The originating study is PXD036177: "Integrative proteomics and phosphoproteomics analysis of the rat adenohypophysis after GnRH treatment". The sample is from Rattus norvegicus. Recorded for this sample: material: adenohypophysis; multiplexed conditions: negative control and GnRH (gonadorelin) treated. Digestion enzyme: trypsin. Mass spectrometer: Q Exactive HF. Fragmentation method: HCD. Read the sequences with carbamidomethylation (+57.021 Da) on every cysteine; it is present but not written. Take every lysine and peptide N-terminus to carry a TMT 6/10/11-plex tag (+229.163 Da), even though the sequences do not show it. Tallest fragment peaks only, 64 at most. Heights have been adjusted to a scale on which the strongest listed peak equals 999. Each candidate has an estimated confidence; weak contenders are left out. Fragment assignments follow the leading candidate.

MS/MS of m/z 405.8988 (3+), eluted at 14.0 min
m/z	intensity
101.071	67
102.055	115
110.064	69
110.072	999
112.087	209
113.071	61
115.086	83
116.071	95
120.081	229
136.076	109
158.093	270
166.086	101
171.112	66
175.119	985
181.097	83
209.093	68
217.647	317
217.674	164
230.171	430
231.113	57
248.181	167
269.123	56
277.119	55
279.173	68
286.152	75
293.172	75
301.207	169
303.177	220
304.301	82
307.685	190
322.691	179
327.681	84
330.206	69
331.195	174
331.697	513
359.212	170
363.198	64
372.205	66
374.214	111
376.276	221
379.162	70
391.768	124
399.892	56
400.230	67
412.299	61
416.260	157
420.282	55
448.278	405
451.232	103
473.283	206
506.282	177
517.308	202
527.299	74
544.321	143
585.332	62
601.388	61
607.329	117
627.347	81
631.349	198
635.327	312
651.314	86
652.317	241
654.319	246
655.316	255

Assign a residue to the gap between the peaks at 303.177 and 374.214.
The interval measures 71.037 and matches alanine (A), residue mass 71.037.

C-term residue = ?
The residue is arginine (R).

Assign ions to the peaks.
101.071 [imm. Q]; 110.072 [imm. H]; 112.087 [imm. R-NH3]; 120.081 [imm. F]; 158.093 [y1-NH3]; 171.112 [AV internal]; 175.119 [y1]; 230.171 [cleaved tag]; 286.152 [y2-NH3]; 293.172 [b3++]; 301.207 [b1]; 303.177 [y2]; 327.681 [b4-H2O++]; 363.198 [b5-H2O++]; 372.205 [b5++]; 374.214 [y3]; 399.892 [precursor-H2O+++]; 400.230 [precursor-H2O+++ 13C]; 420.282 [a2]; 448.278 [b2]; 473.283 [y4]; 527.299 [y5-NH3]; 544.321 [y5]; 585.332 [b3]; 631.349 [y6]

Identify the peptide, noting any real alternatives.
AFHSAVAQR
Confidence: 0.99